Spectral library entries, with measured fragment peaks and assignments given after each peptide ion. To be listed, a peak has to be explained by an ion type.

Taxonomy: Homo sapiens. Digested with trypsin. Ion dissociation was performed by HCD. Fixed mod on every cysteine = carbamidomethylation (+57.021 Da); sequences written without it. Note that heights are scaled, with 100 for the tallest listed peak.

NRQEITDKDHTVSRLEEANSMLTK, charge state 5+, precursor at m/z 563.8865
(102.055) 9 E immonium,
(104.053) 6 M immonium,
(129.102) 21 y1-H2O,
(130.086) 9 y1-NH3,
(147.113) 17 y1,
(248.161) 18 y2,
(264.630) 15 b4++,
(271.151) 6 b2,
(361.245) 13 y3,
(399.209) 13 b3,
(492.284) 7 y4,
(500.259) 6 a4,
(511.227) 6 b4-NH3,
(528.253) 77 b4,
(560.284) 66 precursor-H2O^5,
(560.483) 60 precursor-NH3^5,
(560.684) 36 precursor-NH3^5 isotope,
(560.884) 36 precursor-NH3^5 2nd isotope,
(561.084) 9 precursor-NH3^5 3rd isotope,
(579.322) 10 y5,
(619.301) 14 b10++,
(641.339) 11 b5,
(653.668) 11 y17+++,
(684.675) 10 b17+++,
(689.852) 24 y12++,
(692.015) 16 y18+++,
(708.354) 17 b18+++,
(725.697) 100 y19+++,
(739.387) 20 y13++,
(746.369) 13 b19+++,
(763.386) 16 y20+++,
(775.380) 14 b20+++,
(789.908) 12 y14++,
(915.951) 6 y16++
Estimated probability: 0.99